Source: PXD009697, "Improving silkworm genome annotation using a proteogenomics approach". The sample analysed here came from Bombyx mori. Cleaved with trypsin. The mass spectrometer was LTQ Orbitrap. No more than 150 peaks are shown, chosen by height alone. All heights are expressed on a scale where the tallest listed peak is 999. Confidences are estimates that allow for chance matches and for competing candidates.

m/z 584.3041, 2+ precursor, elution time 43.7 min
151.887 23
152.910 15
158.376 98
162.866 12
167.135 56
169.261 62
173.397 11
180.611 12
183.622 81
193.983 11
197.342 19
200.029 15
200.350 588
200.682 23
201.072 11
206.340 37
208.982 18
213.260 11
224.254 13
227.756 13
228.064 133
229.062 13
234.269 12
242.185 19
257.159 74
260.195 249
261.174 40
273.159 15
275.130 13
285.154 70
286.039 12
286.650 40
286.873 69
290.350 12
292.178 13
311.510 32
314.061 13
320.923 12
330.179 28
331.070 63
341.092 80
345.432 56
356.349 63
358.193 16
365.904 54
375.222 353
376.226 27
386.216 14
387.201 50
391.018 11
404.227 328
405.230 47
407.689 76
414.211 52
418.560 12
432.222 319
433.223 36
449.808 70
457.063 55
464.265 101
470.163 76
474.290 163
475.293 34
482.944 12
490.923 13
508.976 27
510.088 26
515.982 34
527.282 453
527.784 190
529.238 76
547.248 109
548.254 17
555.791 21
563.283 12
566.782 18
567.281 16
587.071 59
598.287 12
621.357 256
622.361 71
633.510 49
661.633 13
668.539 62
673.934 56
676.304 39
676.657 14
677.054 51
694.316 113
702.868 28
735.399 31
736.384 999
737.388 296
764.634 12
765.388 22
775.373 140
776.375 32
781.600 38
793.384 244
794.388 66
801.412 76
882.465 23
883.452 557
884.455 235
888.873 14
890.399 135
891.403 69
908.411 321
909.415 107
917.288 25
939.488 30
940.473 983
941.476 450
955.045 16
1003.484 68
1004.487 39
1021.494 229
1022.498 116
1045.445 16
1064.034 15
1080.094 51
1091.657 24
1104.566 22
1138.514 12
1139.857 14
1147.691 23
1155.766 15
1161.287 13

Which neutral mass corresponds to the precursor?
1166.594 Da = 2 × (m/z − 1.00728).

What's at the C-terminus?
K, lysine.

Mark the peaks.
242.185: y2-H2O, 257.159: a4, 260.195: y2, 285.154: b4, 358.193: y3-NH3, 375.222: y3, 376.226: y3 iso1, 404.227: a5, 405.230: a5 iso1, 414.211: b5-H2O, 432.222: b5, 433.223: b5 iso1, 474.290: y4, 475.293: y4 iso1, 527.282: y9^2, 527.784: y9^2 iso1, 529.238: b6-H2O, 547.248: b6, 548.254: b6 iso1, 555.791: y10^2, 621.357: y5, 622.361: y5 iso1, 676.304: b7-H2O, 694.316: b7, 736.384: y6, 737.388: y6 iso1, 765.388: a8, 775.373: b8-H2O, 776.375: b8-H2O iso1, 793.384: b8, 794.388: b8 iso1, 883.452: y7, 884.455: y7 iso1, 890.399: b9-H2O, 891.403: b9-H2O iso1, 908.411: b9, 909.415: b9 iso1, 940.473: y8, 941.476: y8 iso1, 1003.484: b10-H2O, 1004.487: b10-H2O iso1, 1021.494: b10, 1022.498: b10 iso1

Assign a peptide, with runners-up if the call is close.
  GGLGFN[Deamidated]FVN[Deamidated]IK [0.99]

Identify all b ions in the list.
b4, b5, b6, b7, b8, b9 and b10.

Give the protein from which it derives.
Uncharacterized protein (A0A8R1WF36), residues 87 to 97.

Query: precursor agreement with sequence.
The error is -3.0 ppm, given a calculated m/z of 584.3059.

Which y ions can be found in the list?
y2, y3, y4, y5, y6, y7, y8, y9 and y10.